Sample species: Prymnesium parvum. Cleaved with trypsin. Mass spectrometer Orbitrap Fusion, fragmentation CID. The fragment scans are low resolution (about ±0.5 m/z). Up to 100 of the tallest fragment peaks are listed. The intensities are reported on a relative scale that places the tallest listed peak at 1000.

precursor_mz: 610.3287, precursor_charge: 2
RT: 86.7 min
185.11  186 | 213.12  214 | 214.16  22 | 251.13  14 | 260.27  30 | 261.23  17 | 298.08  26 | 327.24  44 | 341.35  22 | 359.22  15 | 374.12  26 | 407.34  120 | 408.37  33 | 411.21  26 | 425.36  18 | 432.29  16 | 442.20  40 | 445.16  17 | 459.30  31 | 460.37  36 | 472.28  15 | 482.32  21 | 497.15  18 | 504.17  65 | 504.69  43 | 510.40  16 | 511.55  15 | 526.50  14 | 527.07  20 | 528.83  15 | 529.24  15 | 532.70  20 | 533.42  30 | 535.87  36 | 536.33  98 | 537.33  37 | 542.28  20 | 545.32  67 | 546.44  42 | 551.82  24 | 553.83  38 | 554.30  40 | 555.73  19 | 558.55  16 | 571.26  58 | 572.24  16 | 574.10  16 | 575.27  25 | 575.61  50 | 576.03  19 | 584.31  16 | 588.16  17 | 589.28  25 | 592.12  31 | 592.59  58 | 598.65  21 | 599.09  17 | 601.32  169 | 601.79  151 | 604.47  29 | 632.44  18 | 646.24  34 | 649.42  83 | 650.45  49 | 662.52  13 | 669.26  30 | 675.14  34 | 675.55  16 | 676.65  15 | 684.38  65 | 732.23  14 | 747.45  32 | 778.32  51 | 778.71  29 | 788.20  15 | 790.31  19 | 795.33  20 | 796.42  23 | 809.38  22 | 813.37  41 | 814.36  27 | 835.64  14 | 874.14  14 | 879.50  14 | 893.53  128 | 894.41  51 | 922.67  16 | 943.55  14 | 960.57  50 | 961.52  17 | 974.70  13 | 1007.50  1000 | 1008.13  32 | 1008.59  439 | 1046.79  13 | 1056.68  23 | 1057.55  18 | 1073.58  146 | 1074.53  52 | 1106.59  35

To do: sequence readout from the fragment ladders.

The precursor at m/z 610.3287, charge 2+, has a neutral mass of 1218.643 Da.

y ions: C-terminus first, starting mass water plus a proton (19.018):
y2 260.27: +241.25 = possibly K/Q + L/I
y3 407.34: +147.07 = F
y4 536.33: +128.99 = E
y5 649.42: +113.09 = L/I
y7 893.53: +244.11 = possibly D + E, or F + P, or L/I + M, or M(+15.99) + P
y8 1007.50: +113.97 = N
y9 1106.59: +99.09 = V
From the final y ion to the whole peptide (MH+): 113.06 = L/I

b series, reading in from the N-terminus, initial value a proton (1.007):
b2 213.12: +212.11 = possibly D + P, or L/I + V
b3 327.24: +114.12 = N
b4 442.20: +114.96 = D
b5 571.26: +129.06 = E
b6 684.38: +113.12 = L/I
b7 813.37: +128.99 = E
b8 960.57: +147.20 = F
b9 1073.58: +113.01 = L/I
Remainder from the last b ion to MH+ minus water: 128.06 = K/Q

The peptide comes out as LVNDELEFIK, calculated mass 1218.650 Da. Telling L from I or K from Q takes more than these masses.

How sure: high
Annotated peaks:
mz,ion
1007.50,y8
213.12,b2
185.11,a2
601.32,precursor-18^2
1073.58,b9
893.53,y7
407.34,y3
536.33,y4
649.42,y5
684.38,b6
571.26,b5
1074.53,b9 13C
894.41,y7 13C
960.57,b8
327.24,b3
813.37,b7
442.20,b4
554.30,b5-17
553.83,y9^2
537.33,y4 13C
1106.59,y9
408.37,y3 13C
260.27,y2
814.36,b7 13C
796.42,b7-17
961.52,b8 13C
572.24,b5 13C